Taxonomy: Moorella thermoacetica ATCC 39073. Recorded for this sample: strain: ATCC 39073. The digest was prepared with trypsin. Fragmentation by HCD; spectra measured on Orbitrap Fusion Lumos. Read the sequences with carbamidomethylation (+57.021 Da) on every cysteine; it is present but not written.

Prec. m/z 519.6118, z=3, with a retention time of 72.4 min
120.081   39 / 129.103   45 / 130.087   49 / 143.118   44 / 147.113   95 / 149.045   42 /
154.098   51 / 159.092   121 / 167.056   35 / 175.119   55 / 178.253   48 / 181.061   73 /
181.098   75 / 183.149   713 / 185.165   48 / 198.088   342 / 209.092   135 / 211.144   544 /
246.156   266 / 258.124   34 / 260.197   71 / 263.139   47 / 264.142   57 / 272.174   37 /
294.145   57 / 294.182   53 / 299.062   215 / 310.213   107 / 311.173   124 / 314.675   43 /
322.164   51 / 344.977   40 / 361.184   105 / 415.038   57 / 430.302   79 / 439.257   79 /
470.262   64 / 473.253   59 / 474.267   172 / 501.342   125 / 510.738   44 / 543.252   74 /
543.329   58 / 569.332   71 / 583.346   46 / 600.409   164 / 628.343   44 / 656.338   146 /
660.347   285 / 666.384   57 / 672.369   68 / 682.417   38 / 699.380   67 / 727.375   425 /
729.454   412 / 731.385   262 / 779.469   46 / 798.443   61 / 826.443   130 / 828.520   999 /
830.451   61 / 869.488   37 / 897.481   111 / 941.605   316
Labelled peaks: 727.375 = b7, 660.347 = y5, 246.156 = y2, 731.385 = y6, 474.267 = y4, 656.338 = b6, 826.443 = b8, 159.092 = imm W, 897.481 = b9, 361.184 = y3, 181.098 = y3^2, 543.252 = b5, 699.380 = a7, 798.443 = a8, 830.451 = y7, 175.119 = y1, 322.164 = y5-17^2, 628.343 = a6, 869.488 = a9
Top hit: AREEGIAVAWLDAR, probability 99%
PTMs: none
Theoretical neutral mass: 1555.8107 Da
Precursor error: +1.8 ppm
Matched intensity: 30%
Bonds covered: 9 of 13
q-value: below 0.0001